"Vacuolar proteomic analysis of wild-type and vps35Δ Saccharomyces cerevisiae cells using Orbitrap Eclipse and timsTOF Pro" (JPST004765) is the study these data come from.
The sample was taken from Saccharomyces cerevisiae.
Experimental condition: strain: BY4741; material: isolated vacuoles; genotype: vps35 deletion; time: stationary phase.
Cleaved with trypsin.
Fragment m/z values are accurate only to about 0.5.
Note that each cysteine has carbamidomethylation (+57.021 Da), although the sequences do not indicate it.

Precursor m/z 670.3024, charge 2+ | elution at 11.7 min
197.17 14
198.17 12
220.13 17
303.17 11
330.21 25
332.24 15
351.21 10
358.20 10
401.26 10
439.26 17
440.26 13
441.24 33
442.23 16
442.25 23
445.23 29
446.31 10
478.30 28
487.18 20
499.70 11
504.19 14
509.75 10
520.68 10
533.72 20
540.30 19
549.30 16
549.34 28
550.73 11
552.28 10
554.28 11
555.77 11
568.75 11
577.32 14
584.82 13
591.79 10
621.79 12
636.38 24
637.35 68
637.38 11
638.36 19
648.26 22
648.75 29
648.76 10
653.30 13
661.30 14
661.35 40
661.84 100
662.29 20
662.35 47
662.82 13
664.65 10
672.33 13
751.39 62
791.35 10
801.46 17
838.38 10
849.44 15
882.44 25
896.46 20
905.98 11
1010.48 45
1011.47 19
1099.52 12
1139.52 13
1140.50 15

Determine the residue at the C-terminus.
S = serine.

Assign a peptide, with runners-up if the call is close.
SLEDGSDSAFKPS (99%)

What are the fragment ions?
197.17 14 ?
198.17 12 ?
220.13 17 ?
303.17 11 ?
330.21 25 b3
332.24 15 ?
351.21 10 ?
358.20 10 ?
401.26 10 ?
439.26 17 ?
440.26 13 ?
441.24 33 ?
442.23 16 ?
442.25 23 ?
445.23 29 b4
446.31 10 b4 13C
478.30 28 y4
487.18 20 ?
499.70 11 ?
504.19 14 ?
509.75 10 ?
520.68 10 ?
533.72 20 ?
540.30 19 ?
549.30 16 ?
549.34 28 y5
550.73 11 ?
552.28 10 ?
554.28 11 ?
555.77 11 ?
568.75 11 ?
577.32 14 ?
584.82 13 ?
591.79 10 ?
621.79 12 ?
636.38 24 y6
637.35 68 ?
637.38 11 ?
638.36 19 ?
648.26 22 ?
648.75 29 ?
648.76 10 ?
653.30 13 ?
661.30 14 ?
661.35 40 precursor-H2O^2
661.84 100 ?
662.29 20 ?
662.35 47 ?
662.82 13 ?
664.65 10 ?
672.33 13 ?
751.39 62 y7
791.35 10 b8
801.46 17 ?
838.38 10 y8
849.44 15 ?
882.44 25 ?
896.46 20 ?
905.98 11 ?
1010.48 45 y10
1011.47 19 y10 13C
1099.52 12 ?
1139.52 13 y11
1140.50 15 ?

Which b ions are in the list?
b3, b4 and b8.

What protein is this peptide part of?
Protein SLY1 (SLY1, P22213), residues 508 to 520.